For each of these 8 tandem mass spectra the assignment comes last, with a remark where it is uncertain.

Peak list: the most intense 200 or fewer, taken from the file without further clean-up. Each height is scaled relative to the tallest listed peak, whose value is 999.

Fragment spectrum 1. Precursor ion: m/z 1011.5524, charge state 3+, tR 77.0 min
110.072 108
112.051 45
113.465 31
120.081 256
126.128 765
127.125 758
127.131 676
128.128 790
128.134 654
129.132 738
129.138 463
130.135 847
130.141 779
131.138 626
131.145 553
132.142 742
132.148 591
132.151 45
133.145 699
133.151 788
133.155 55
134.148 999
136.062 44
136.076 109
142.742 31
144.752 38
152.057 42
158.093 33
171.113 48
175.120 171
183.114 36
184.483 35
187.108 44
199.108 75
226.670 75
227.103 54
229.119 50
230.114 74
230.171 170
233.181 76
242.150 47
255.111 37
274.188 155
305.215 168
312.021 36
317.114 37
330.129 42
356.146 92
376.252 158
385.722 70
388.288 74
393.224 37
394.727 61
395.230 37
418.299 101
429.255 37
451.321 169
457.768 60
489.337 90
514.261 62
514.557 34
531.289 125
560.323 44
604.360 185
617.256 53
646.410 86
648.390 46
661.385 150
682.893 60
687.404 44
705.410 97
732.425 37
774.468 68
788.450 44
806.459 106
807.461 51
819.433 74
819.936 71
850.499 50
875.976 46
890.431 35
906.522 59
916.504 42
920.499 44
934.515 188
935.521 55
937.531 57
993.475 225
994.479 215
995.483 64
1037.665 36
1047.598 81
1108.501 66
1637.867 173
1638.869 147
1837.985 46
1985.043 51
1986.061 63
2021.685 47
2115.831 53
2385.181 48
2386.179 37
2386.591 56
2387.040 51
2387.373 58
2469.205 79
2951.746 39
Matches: {"[TMTpro]-AIDTTQLFSLPK[TMTpro]DFWEQEVR isolated at M+1": "99%"}
PTMs: a TMTpro tag on the N-terminus and a TMTpro tag on K12
Elemental formula: C127[13C]14H217N29[15N]4O40
Monoisotopic mass: 3030.6312 Da
Bond coverage: 15 of 19
Source protein: Phosphoenolpyruvate carboxykinase [GTP], mitochondrial (PCK2, Q16822)
Peak labels: 175.120: y(1), 274.188: y(2), 531.289: y(4), 993.475: y(7), 1108.501: y(8), 1637.867: y(10), 819.433: y(10)²⁺, 875.976: y(11)²⁺, 1837.985: y(12), 1985.043: y(13), 376.252: b(1), 489.337: b(2), 604.360: b(3), 705.410: b(4), 806.459: b(5), 934.515: b(6), 1047.598: b(7), 158.093: y(1)-NH3, 514.261: y(4)-NH3, 687.404: b(4)-H2O, 788.450: b(5)-H2O, 916.504: b(6)-H2O, 906.522: a(6), 229.119: internal ID, 230.114: internal TQ, 242.150: internal QL, 120.081: imm. F, 305.215: whole tag, 126.128: reporter ion, 127.125: reporter ion, 127.131: reporter ion, 128.128: reporter ion, 128.134: reporter ion, 129.132: reporter ion, 129.138: reporter ion, 130.135: reporter ion, 130.141: reporter ion, 131.138: reporter ion, 131.145: reporter ion, 132.142: reporter ion, 132.148: reporter ion, 132.151: reporter ion, 133.145: reporter ion, 133.151: reporter ion, 133.155: reporter ion, 134.148: reporter ion, 807.461: b(5)+i, 819.936: y(10)²⁺+i, 935.521: b(6)+i, 994.479: y(7)+i, 995.483: y(7)+2i, 1638.869: y(10)+i, 1986.061: y(13)+i

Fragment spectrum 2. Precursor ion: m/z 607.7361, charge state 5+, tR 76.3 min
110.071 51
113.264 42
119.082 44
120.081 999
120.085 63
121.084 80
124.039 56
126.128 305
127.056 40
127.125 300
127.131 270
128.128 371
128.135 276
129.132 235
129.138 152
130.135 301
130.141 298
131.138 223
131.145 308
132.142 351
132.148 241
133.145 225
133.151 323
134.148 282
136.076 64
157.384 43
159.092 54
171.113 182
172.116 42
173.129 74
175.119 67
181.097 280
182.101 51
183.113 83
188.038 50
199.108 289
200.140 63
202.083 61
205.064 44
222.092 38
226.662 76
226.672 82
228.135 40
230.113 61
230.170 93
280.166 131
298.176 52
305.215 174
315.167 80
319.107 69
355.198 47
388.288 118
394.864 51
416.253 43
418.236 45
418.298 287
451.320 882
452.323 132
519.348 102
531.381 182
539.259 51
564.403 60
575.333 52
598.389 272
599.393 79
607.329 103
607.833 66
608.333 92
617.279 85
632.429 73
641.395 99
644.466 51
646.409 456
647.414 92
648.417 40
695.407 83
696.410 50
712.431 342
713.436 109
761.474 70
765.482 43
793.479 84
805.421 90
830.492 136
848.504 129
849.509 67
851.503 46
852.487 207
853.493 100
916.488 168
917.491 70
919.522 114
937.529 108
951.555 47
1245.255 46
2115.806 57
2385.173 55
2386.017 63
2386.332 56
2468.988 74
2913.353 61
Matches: {"[TMTpro]-LLDFGSLSNLQVTQPTVGM[Oxidation]NFK[TMTpro] isolated at M+1": "70%", "[TMTpro]-LLDFGSLSN[Deamidated]LQVTQPTVGM[Oxidation]NFK[TMTpro]": "10%"}
Either deamidation, or the instrument picked a heavier isotope.
Source protein: Small ribosomal subunit protein eS17 (RPS17, P08708)
Peak labels, assuming the first: 451.320: y(1), 598.389: y(2), 712.431: y(3), 916.488: y(5), 418.298: b(1), 531.381: b(2), 646.409: b(3), 793.479: b(4), 937.529: b(6), 695.407: y(3)-NH3, 852.487: y(5)-CH4SO, 951.555: y(6)-CH4SO, 919.522: b(6)-H2O, 765.482: a(4), 171.113: internal PT-CO, 181.097: internal PT-H2O, 199.108: internal PT, 200.140: internal NL-CO, 202.083: internal SN, 205.064: internal GM[Oxidation], 228.135: internal NL, 230.113: internal TQ, 280.166: internal PTV-H2O, 298.176: internal PTV, 315.167: internal LSN, 319.107: internal GM[Oxidation]N, 355.198: internal PTVG, 120.081: imm. F, 305.215: whole tag, 126.128: reporter ion, 127.125: reporter ion, 127.131: reporter ion, 128.128: reporter ion, 128.135: reporter ion, 129.132: reporter ion, 129.138: reporter ion, 130.135: reporter ion, 130.141: reporter ion, 131.138: reporter ion, 131.145: reporter ion, 132.142: reporter ion, 132.148: reporter ion, 133.145: reporter ion, 133.151: reporter ion, 134.148: reporter ion, 121.084: imm. F+i, 172.116: internal PT-CO+i, 182.101: internal PT-H2O+i, 452.323: y(1)+i, 599.393: y(2)+i, 647.414: b(3)+i, 648.417: b(3)+2i, 696.410: y(3)-NH3+i, 713.436: y(3)+i, 853.493: y(5)-CH4SO+i, 917.491: y(5)+i

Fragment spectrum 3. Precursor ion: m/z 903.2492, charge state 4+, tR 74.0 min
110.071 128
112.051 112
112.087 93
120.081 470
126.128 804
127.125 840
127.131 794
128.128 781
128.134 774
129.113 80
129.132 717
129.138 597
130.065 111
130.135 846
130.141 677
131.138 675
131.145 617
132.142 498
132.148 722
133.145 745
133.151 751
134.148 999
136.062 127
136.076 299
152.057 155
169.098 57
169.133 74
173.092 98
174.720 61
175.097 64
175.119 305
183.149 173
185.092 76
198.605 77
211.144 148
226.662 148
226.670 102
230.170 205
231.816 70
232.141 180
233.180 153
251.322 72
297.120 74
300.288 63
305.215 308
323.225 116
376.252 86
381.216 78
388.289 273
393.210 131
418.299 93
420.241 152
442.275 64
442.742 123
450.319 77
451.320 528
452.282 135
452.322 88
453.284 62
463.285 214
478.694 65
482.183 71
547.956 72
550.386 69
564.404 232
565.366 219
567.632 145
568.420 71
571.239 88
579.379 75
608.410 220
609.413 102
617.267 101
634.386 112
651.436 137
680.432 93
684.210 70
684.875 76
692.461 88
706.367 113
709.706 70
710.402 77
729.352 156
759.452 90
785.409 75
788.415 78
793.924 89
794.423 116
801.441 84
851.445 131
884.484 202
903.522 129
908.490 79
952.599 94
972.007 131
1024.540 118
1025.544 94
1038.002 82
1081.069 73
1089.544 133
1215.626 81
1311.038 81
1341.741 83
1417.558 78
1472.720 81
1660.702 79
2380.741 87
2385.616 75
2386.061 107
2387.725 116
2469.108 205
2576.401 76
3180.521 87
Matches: {"[TMTpro]-DRQILDWHFANLEFANATPLSTLSLK[TMTpro] isolated at M+1": "85%", "[TMTpro]-DRQILDWHFANLEFAN[Deamidated]ATPLSTLSLK[TMTpro]": "5%"}
Either deamidation, or the instrument picked a heavier isotope.
PTMs: a TMTpro tag on the N-terminus and a TMTpro tag on K26
Elemental formula: C153[13C]14H260N38[15N]4O46
Monoisotopic mass: 3607.9648 Da
Bond coverage: 10 of 25
Source protein: Lysine-specific histone demethylase 1A (KDM1A, O60341)
Peak labels, assuming the first: 451.320: y(1), 564.404: y(2), 651.436: y(3), 952.599: y(6), 420.241: b(1), 684.875: b(8)²⁺, 793.924: b(10)²⁺, 567.632: b(11)³⁺, 972.007: b(13)²⁺, 1081.069: b(15)²⁺, 785.409: b(10)-NH3²⁺, 110.071: imm. H, 112.087: imm. R-NH3, 120.081: imm. F, 129.113: imm. R, 305.215: whole tag, 126.128: reporter ion, 127.125: reporter ion, 127.131: reporter ion, 128.128: reporter ion, 128.134: reporter ion, 129.132: reporter ion, 129.138: reporter ion, 130.135: reporter ion, 130.141: reporter ion, 131.138: reporter ion, 131.145: reporter ion, 132.142: reporter ion, 132.148: reporter ion, 133.145: reporter ion, 133.151: reporter ion, 134.148: reporter ion, 452.322: y(1)+i, 794.423: b(10)²⁺+i

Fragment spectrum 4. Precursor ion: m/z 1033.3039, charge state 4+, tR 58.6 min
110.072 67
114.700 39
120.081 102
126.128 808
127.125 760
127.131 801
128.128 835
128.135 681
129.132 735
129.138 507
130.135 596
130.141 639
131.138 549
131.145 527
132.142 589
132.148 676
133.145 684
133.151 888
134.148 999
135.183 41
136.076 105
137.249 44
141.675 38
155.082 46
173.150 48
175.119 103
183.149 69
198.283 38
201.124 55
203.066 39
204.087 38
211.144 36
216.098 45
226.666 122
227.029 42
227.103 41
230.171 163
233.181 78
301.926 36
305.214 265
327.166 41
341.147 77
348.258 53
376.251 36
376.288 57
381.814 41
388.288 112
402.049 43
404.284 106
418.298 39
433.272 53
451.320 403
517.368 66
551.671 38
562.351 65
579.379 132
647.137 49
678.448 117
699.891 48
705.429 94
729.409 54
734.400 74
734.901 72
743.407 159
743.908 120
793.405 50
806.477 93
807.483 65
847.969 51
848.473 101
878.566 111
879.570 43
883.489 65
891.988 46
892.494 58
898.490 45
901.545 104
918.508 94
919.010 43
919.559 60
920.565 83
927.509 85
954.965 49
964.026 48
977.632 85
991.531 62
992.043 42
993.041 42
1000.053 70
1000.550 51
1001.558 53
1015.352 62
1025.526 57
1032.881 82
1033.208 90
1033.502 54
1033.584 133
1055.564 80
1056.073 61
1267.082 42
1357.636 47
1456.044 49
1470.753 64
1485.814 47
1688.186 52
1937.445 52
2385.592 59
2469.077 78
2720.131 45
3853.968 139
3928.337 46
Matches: {"[TMTpro]-K[TMTpro]TQEDTSSPLSAAGQPENMDSQQLVSLVQK[TMTpro] isolated at M+1": "80%", "[TMTpro]-K[TMTpro]TQEDTSSPLSAAGQPEN[Deamidated]MDSQQLVSLVQK[TMTpro]": "5%"}
Either deamidation, or the instrument picked a heavier isotope.
Source protein: Transformation/transcription domain-associated protein (TRRAP, Q9Y4A5)
Peak labels, assuming the first: 451.320: y(1), 579.379: y(2), 678.448: y(3), 878.566: y(5), 977.632: y(6), 699.891: b(7)²⁺, 1485.814: b(8), 743.407: b(8)²⁺, 848.473: b(10)²⁺, 891.988: b(11)²⁺, 927.509: b(12)²⁺, 991.531: b(14)²⁺, 1055.564: b(15)²⁺, 562.351: y(2)-NH3, 734.400: b(8)-H2O²⁺, 918.508: b(12)-H2O²⁺, 341.147: internal PEN, 305.214: whole tag, 126.128: reporter ion, 127.125: reporter ion, 127.131: reporter ion, 128.128: reporter ion, 128.135: reporter ion, 129.132: reporter ion, 129.138: reporter ion, 130.135: reporter ion, 130.141: reporter ion, 131.138: reporter ion, 131.145: reporter ion, 132.142: reporter ion, 132.148: reporter ion, 133.145: reporter ion, 133.151: reporter ion, 134.148: reporter ion, 734.901: b(8)-H2O²⁺+i, 743.908: b(8)²⁺+i, 879.570: y(5)+i, 892.494: b(11)²⁺+i, 919.010: b(12)-H2O²⁺+i, 1056.073: b(15)²⁺+i

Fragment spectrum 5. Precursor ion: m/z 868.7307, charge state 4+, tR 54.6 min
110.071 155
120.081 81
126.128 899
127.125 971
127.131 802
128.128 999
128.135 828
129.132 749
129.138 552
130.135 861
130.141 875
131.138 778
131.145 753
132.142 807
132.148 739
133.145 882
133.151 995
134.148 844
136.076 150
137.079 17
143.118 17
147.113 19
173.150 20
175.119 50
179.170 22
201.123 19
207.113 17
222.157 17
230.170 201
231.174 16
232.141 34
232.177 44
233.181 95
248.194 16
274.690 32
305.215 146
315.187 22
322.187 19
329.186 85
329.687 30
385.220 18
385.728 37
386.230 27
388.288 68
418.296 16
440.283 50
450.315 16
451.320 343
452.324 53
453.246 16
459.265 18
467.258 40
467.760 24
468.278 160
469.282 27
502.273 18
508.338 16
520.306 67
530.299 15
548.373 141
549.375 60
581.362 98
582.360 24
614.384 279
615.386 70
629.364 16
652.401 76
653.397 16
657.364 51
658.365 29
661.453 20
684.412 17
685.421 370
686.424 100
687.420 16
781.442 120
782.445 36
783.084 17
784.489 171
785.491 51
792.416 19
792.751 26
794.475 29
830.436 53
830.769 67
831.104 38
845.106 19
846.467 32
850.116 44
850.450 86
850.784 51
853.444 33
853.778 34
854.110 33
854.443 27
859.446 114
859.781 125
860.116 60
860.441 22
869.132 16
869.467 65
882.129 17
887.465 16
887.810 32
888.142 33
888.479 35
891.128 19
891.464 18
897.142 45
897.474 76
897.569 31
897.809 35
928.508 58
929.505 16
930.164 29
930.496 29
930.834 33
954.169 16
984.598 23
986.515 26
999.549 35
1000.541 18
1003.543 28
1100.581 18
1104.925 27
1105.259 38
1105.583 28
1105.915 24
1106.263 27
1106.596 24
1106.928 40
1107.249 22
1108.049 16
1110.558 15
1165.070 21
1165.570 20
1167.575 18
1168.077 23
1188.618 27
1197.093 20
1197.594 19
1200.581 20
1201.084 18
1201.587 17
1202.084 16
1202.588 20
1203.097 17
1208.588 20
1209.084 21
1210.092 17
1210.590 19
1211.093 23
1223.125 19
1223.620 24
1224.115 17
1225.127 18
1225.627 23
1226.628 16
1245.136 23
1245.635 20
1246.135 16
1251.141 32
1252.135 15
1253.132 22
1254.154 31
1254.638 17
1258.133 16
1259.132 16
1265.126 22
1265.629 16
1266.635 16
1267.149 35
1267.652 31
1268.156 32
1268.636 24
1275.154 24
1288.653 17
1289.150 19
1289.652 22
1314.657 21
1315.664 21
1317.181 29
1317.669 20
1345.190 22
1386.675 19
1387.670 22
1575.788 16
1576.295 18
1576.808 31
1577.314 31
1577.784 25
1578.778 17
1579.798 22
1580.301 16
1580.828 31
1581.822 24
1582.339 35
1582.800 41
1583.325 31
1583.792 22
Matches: {"[TMTpro]-TNHIYVSSDDIK[TMTpro]ETGYTYILPK[TMTpro] isolated at M+2": "85%"}
PTMs: a TMTpro tag on the N-terminus, a TMTpro tag on K12 and a TMTpro tag on K22
Elemental formula: C140[13C]21H252N30[15N]6O47
Monoisotopic mass: 3468.8962 Da
Bond coverage: 8 of 21
Source protein: Pre-mRNA-processing-splicing factor 8 (PRPF8, Q6P2Q9)
Peak labels: 451.320: y(1), 548.373: y(2), 274.690: y(2)²⁺, 661.453: y(3), 846.467: y(17)³⁺, 520.306: b(2), 657.364: b(3), 329.186: b(3)²⁺, 385.728: b(4)²⁺, 467.258: b(5)²⁺, 1267.149: b(17)²⁺, 845.106: b(17)³⁺, 629.364: a(3), 110.071: imm. H, 136.076: imm. Y, 305.215: whole tag, 126.128: reporter ion, 127.125: reporter ion, 127.131: reporter ion, 128.128: reporter ion, 128.135: reporter ion, 129.132: reporter ion, 129.138: reporter ion, 130.135: reporter ion, 130.141: reporter ion, 131.138: reporter ion, 131.145: reporter ion, 132.142: reporter ion, 132.148: reporter ion, 133.145: reporter ion, 133.151: reporter ion, 134.148: reporter ion, 137.079: imm. Y+i, 329.687: b(3)²⁺+i, 386.230: b(4)²⁺+i, 452.324: y(1)+i, 467.760: b(5)²⁺+i, 549.375: y(2)+i, 658.365: b(3)+i, 1267.652: b(17)²⁺+i, 1268.156: b(17)²⁺+2i

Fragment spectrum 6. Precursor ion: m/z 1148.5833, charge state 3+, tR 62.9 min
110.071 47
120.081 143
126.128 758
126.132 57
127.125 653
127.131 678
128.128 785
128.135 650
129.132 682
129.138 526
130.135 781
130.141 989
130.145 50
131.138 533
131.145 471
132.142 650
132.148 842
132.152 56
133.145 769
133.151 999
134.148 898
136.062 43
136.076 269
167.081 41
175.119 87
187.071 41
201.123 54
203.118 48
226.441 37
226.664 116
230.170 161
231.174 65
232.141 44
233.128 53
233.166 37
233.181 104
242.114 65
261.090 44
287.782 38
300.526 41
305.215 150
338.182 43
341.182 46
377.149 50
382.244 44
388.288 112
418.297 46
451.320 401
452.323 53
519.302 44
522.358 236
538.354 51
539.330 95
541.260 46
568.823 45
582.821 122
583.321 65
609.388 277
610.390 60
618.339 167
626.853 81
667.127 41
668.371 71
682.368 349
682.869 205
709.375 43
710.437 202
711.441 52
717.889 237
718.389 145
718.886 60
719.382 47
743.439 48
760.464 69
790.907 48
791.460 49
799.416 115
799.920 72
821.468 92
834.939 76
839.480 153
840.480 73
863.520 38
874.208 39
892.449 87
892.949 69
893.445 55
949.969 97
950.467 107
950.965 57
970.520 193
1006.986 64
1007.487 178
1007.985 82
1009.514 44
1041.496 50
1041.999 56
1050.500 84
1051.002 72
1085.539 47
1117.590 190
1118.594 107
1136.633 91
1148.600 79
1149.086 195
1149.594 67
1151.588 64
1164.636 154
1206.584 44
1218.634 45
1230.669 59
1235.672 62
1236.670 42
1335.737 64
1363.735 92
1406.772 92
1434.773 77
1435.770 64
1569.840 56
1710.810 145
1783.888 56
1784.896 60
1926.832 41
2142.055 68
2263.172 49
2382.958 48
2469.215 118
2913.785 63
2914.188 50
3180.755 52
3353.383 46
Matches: {"[TMTpro]-RAVEFQEAQAYADDNSLLFMETSAK[TMTpro] isolated at M+1": "98%"}
PTMs: a TMTpro tag on the N-terminus and a TMTpro tag on K25
Elemental formula: C139[13C]14H238N34[15N]4O49S
Monoisotopic mass: 3441.7372 Da
Bond coverage: 19 of 24
Source protein: Ras-related protein Rab-5C (RAB5C, P51148)
Peak labels: 451.320: y(1), 522.358: y(2), 609.388: y(3), 710.437: y(4), 839.480: y(5), 970.520: y(6), 1117.590: y(7), 1230.669: y(8), 760.464: b(4), 1164.636: b(7), 582.821: b(7)²⁺, 1235.672: b(8), 618.339: b(8)²⁺, 1363.735: b(9), 682.368: b(9)²⁺, 1434.773: b(10), 717.889: b(10)²⁺, 799.416: b(11)²⁺, 834.939: b(12)²⁺, 1783.888: b(13), 892.449: b(13)²⁺, 949.969: b(14)²⁺, 1006.986: b(15)²⁺, 1050.500: b(16)²⁺, 821.468: y(5)-H2O, 743.439: b(4)-NH3, 1218.634: b(8)-NH3, 709.375: b(10)-NH3²⁺, 790.907: b(11)-NH3²⁺, 1041.496: b(16)-H2O²⁺, 1136.633: a(7), 1335.737: a(9), 1406.772: a(10), 187.071: internal AD, 201.123: internal SL, 261.090: internal ME, 120.081: imm. F, 136.076: imm. Y, 305.215: whole tag, 126.128: reporter ion, 126.132: reporter ion, 127.125: reporter ion, 127.131: reporter ion, 128.128: reporter ion, 128.135: reporter ion, 129.132: reporter ion, 129.138: reporter ion, 130.135: reporter ion, 130.141: reporter ion, 130.145: reporter ion, 131.138: reporter ion, 131.145: reporter ion, 132.142: reporter ion, 132.148: reporter ion, 132.152: reporter ion, 133.145: reporter ion, 133.151: reporter ion, 134.148: reporter ion, 452.323: y(1)+i, 583.321: b(7)²⁺+i, 610.390: y(3)+i, 682.869: b(9)²⁺+i, 711.441: y(4)+i, 718.389: b(10)²⁺+i, 718.886: b(10)²⁺+2i, 719.382: b(10)²⁺+3i, 799.920: b(11)²⁺+i, 840.480: y(5)+i, 892.949: b(13)²⁺+i, 893.445: b(13)²⁺+2i, 950.467: b(14)²⁺+i, 950.965: b(14)²⁺+2i, 1007.487: b(15)²⁺+i, 1007.985: b(15)²⁺+2i, 1041.999: b(16)-H2O²⁺+i, 1051.002: b(16)²⁺+i, 1118.594: y(7)+i, 1236.670: b(8)+i, 1435.770: b(10)+i, 1784.896: b(13)+i

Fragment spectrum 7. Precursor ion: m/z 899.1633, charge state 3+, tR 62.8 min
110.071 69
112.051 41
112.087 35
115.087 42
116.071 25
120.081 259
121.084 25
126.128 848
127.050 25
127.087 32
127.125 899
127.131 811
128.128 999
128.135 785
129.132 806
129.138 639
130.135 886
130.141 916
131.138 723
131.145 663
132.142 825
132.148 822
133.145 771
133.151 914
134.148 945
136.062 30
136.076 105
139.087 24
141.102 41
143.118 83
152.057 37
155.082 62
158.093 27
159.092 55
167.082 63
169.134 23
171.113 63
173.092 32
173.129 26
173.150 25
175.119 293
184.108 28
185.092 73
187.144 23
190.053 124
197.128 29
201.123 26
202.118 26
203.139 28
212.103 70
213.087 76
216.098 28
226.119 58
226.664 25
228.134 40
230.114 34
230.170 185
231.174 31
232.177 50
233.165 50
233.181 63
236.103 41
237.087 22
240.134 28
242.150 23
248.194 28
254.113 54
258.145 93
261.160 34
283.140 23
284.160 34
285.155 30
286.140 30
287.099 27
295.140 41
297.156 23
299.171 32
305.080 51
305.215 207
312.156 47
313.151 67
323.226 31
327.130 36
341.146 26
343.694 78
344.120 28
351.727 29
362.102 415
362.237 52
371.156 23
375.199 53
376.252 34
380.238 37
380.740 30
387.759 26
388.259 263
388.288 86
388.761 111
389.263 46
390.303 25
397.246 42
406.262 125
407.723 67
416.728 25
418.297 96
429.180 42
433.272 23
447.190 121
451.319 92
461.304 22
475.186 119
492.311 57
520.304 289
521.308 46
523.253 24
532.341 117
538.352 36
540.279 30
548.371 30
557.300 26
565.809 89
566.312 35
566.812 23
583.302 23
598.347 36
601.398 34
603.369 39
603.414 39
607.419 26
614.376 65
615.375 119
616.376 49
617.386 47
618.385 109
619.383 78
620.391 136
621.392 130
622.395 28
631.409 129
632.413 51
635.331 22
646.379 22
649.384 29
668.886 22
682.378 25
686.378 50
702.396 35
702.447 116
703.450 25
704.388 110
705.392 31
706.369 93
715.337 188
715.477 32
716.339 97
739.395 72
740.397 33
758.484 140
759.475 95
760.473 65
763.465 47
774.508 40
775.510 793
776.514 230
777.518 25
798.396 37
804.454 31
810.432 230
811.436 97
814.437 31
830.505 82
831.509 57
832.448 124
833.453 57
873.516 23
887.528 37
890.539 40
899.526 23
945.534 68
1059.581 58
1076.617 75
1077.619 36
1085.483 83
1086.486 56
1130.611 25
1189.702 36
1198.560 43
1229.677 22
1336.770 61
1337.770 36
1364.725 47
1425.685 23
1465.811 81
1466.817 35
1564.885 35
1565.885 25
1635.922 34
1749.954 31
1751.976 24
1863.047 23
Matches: {"[TMTpro]-TNPSQLNAVEFLWDPAK[TMTpro]R isolated at M+1": "95%"}
PTMs: a TMTpro tag on the N-terminus and a TMTpro tag on K17
Elemental formula: C110[13C]14H194N28[15N]4O34
Monoisotopic mass: 2693.4786 Da
Bond coverage: 15 of 17
Source protein: Upstream-binding protein 1 (UBP1, Q9NZI7)
Peak labels: 175.119: y(1), 607.419: y(2), 775.510: y(4), 388.259: y(4)²⁺, 890.539: y(5), 1076.617: y(6), 1189.702: y(7), 1336.770: y(8), 668.886: y(8)²⁺, 1465.811: y(9), 1564.885: y(10), 1635.922: y(11), 1749.954: y(12), 1863.047: y(13), 406.262: b(1), 520.304: b(2), 704.388: b(4), 832.448: b(5), 945.534: b(6), 1059.581: b(7), 1130.611: b(8), 1229.677: b(9), 158.093: y(1)-NH3, 758.484: y(4)-NH3, 873.516: y(5)-NH3, 686.378: b(4)-H2O, 814.437: b(5)-H2O, 492.311: a(2), 804.454: a(5), 285.155: internal NAV, 295.140: internal PSQ-H2O, 299.171: internal LNA, 313.151: internal PSQ, 540.279: internal PSQLN, 601.398: internal PAK[TMTpro], 112.087: imm. R-NH3, 120.081: imm. F, 159.092: imm. W, 305.215: whole tag, 126.128: reporter ion, 127.125: reporter ion, 127.131: reporter ion, 128.128: reporter ion, 128.135: reporter ion, 129.132: reporter ion, 129.138: reporter ion, 130.135: reporter ion, 130.141: reporter ion, 131.138: reporter ion, 131.145: reporter ion, 132.142: reporter ion, 132.148: reporter ion, 133.145: reporter ion, 133.151: reporter ion, 134.148: reporter ion, 121.084: imm. F+i, 388.761: y(4)²⁺+i, 389.263: y(4)²⁺+2i, 521.308: b(2)+i, 705.392: b(4)+i, 776.514: y(4)+i, 777.518: y(4)+2i, 833.453: b(5)+i, 1077.619: y(6)+i, 1337.770: y(8)+i, 1466.817: y(9)+i, 1565.885: y(10)+i

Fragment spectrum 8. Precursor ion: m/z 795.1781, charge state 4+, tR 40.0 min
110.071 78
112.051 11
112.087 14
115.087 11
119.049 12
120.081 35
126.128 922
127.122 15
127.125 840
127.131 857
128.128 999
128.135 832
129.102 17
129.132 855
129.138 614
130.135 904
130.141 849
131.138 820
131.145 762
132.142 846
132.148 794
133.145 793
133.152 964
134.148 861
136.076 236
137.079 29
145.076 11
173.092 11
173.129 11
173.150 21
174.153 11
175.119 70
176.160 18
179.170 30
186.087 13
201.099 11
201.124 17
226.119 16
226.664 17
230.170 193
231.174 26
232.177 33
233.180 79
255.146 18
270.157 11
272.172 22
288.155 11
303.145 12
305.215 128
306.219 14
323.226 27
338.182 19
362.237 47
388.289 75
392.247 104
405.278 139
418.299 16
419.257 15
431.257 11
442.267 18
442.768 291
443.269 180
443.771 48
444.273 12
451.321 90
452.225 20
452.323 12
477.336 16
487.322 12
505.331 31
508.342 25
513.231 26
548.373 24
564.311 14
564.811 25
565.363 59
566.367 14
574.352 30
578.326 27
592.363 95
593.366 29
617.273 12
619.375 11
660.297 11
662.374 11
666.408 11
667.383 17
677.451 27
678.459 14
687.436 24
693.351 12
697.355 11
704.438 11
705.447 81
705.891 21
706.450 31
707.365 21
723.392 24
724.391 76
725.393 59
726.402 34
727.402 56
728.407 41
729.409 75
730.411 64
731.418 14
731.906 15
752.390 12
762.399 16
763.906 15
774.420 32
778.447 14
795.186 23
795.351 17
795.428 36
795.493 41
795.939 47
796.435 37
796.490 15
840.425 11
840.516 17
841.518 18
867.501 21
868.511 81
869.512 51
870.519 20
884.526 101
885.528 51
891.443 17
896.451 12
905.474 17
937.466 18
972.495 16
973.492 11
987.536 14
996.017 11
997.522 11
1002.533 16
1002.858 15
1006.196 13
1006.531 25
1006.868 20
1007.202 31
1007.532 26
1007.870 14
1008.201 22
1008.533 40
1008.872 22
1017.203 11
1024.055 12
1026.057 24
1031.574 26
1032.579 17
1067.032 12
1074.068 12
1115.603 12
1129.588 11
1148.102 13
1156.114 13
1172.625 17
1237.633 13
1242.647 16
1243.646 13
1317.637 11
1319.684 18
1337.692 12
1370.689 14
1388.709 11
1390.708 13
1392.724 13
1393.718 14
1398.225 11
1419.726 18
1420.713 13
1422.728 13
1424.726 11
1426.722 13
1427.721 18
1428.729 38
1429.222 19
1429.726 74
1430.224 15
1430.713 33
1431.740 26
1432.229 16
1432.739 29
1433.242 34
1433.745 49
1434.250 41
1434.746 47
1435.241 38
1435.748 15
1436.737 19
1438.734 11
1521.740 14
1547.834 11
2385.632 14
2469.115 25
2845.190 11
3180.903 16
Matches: {"[TMTpro]-SISLYYTGEK[TMTpro]GQN[Deamidated]QDYRGGK[TMTpro]": "95%"}
PTMs: a TMTpro tag on the N-terminus, a TMTpro tag on K10, deamidation on N13 and a TMTpro tag on K20
Elemental formula: C122[13C]21H224N30[15N]6O44
Monoisotopic mass: 3176.6924 Da
Bond coverage: 14 of 19
Source protein: Nucleolin (NCL, P19338)
Peak labels: 451.321: y(1), 508.342: y(2), 565.363: y(3), 884.526: y(5), 442.768: y(5)²⁺, 564.311: y(7)²⁺, 1242.647: y(8), 1370.689: y(9), 1427.721: y(10), 1074.068: y(14)²⁺, 392.247: b(1), 505.331: b(2), 592.363: b(3), 705.447: b(4), 868.511: b(5), 1031.574: b(6), 1026.057: b(13)²⁺, 704.438: y(4)-NH3, 867.501: y(5)-NH3, 487.322: b(2)-H2O, 574.352: b(3)-H2O, 687.436: b(4)-H2O, 477.336: a(2), 677.451: a(4), 840.516: a(5), 795.186: parent⁴⁺, 619.375: internal GEK[TMTpro], 112.087: imm. R-NH3, 136.076: imm. Y, 305.215: whole tag, 126.128: reporter ion, 127.122: reporter ion, 127.125: reporter ion, 127.131: reporter ion, 128.128: reporter ion, 128.135: reporter ion, 129.132: reporter ion, 129.138: reporter ion, 130.135: reporter ion, 130.141: reporter ion, 131.138: reporter ion, 131.145: reporter ion, 132.142: reporter ion, 132.148: reporter ion, 133.145: reporter ion, 133.152: reporter ion, 134.148: reporter ion, 137.079: imm. Y+i, 306.219: whole tag+i, 443.269: y(5)²⁺+i, 443.771: y(5)²⁺+2i, 444.273: y(5)²⁺+3i, 452.323: y(1)+i, 566.367: y(3)+i, 593.366: b(3)+i, 678.459: a(4)+i, 706.450: b(4)+i, 841.518: a(5)+i, 869.512: b(5)+i, 870.519: b(5)+2i, 885.528: y(5)+i, 1032.579: b(6)+i, 1243.646: y(8)+i

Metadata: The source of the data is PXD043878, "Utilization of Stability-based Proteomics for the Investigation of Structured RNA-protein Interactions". The sample analysed here came from Homo sapiens. Experimental condition: strain: LNCaP; material: nuclear lysate. Protease used: trypsin. Fragmentation: HCD; instrument: Orbitrap Exploris 480.